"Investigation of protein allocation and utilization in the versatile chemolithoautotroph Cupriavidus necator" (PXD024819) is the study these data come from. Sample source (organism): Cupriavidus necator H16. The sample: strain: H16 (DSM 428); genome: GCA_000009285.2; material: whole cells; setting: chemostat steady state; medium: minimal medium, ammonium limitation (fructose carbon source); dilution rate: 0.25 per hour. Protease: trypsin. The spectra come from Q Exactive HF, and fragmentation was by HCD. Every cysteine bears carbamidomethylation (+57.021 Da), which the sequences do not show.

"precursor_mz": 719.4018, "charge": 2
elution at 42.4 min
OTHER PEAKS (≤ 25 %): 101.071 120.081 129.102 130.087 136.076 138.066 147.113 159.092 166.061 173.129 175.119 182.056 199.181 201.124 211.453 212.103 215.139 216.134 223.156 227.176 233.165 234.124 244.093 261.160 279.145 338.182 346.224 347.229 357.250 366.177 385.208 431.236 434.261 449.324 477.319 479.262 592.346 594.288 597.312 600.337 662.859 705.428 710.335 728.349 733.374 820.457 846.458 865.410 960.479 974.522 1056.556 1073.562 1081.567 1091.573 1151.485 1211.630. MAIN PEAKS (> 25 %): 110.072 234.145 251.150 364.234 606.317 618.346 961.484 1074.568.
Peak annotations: 147.113 -> y1 +K | 234.145 -> y2 +S | 347.229 -> y3 +I | 434.261 -> y4 +S | 618.346 -> y6 +PS | 733.374 -> y7 +D | 846.458 -> y8 +I | 961.484 -> y9 +D | 1074.568 -> y10 +I | 1211.630 -> y11 +H | 606.317 -> y11^2 | 662.859 -> y12^2 +I | 227.176 -> b2 +II | 364.234 -> b3 +H | 477.319 -> b4 +I | 592.346 -> b5 +D | 705.428 -> b6 +I | 820.457 -> b7 +D | 1091.573 -> b10 +PSS | 129.102 -> y1-18 | 130.087 -> y1-17 | 216.134 -> y2-18 | 600.337 -> y6-18 | 1056.556 -> y10-18 | 597.312 -> y11-18^2 | 346.224 -> b3-18 | 1073.562 -> b10-18 | 199.181 -> a2 | 449.324 -> a4 | 173.129 -> int(SI-28) | 201.124 -> int(SI) | 223.156 -> int(IH-28) | 251.150 -> int(IH) | 366.177 -> int(HID) | 385.208 -> int(PSSI) | 479.262 -> int(IHID) | 110.072 -> immonium H
Suggested sequence: IIHIDIDPSSISK, 99%
Mods: none
Molecular formula: C64H108N16O21
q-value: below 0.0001
Residues the ladder does not order: P8-S9